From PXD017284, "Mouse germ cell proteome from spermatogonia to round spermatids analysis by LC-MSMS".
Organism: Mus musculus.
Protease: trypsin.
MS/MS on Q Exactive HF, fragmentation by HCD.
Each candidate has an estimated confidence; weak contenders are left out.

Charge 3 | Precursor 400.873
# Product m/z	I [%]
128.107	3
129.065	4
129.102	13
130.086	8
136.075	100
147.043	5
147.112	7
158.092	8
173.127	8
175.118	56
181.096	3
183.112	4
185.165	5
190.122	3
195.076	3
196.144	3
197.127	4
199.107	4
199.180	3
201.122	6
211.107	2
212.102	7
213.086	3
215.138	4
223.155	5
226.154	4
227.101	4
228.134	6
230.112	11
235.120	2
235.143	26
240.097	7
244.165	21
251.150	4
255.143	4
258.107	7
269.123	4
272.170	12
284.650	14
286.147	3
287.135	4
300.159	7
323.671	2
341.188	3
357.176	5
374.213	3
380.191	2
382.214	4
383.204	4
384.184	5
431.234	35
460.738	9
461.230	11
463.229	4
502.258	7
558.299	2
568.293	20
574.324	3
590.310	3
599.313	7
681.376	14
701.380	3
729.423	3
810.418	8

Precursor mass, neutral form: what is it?
1199.597 Da [(m/z − 1.00728) × 3].

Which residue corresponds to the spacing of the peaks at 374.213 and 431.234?
Delta = 57.021; match: glycine (G) (residue mass 57.021).

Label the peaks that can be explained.
internal-GA 129.07, immonium Y 136.08, y(1)-NH3 158.09, y(1) 175.12, internal-LH-CO 223.16, internal-VQ 228.13, internal-QE-CO 230.11, a(2) 235.14, internal-QE-H2O 240.10, internal-LH 251.15, internal-QE 258.11, y(5)++ 284.65, y(2)-NH3 286.15, y(6)++ 341.19, internal-VQE 357.18, y(3) 374.21, internal-ELH 380.19, y(4) 431.23, y(8)-H2O++ 460.74, y(8)-NH3++ 461.23, y(5) 568.29, y(6) 681.38, y(7) 810.42

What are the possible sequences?
YVQELHGAQR
ID confidence: 0.99
Other contenders: none close

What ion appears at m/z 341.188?
m/z 341.188 is assigned as y(6)++, that is, the last 6 residues (LHGAQR), charge 2+.

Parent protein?
HEAT repeat-containing protein 1 (Heatr1, G3X9B1), residues 771 to 780.

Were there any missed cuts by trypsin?
The peptide contains none.